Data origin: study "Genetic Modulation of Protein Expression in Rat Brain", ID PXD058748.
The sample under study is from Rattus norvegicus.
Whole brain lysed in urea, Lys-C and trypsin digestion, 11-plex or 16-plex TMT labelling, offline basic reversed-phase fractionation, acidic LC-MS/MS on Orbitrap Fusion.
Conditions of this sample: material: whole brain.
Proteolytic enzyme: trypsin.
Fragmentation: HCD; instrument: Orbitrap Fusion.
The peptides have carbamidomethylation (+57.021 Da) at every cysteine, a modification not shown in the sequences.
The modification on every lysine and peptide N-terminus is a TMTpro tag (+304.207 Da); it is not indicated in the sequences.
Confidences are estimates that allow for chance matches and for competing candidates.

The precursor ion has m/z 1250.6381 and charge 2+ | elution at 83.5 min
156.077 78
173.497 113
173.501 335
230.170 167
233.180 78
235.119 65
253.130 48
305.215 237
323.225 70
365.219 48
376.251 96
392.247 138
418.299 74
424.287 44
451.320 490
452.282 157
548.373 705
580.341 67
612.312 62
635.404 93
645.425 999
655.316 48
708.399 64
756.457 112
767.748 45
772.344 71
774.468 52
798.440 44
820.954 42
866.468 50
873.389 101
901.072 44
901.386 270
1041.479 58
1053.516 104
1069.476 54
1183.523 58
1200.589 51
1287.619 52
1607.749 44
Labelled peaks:
305.215,tag ion
376.251,b1
451.320,y1
548.373,y2
580.341,b3
635.404,y3
708.399,b4
866.468,y5
1053.516,b7
1200.589,b8
1287.619,b9
Rank 1: AGFQTEDFSLYACASPK, near certain, 99%
Chemical formula: C100[13C]14H172N22[15N]4O34S
Calculated monoisotopic mass: 2499.2601 Da
Share of listed intensity explained: 36%
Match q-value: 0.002
Source protein: non-specific serine/threonine protein kinase (Braf, A0ABK0LDY4)
Position in protein: 806-822
Stretches of unproven order: G2-F3, T5-D7, L10-A12, C13-A14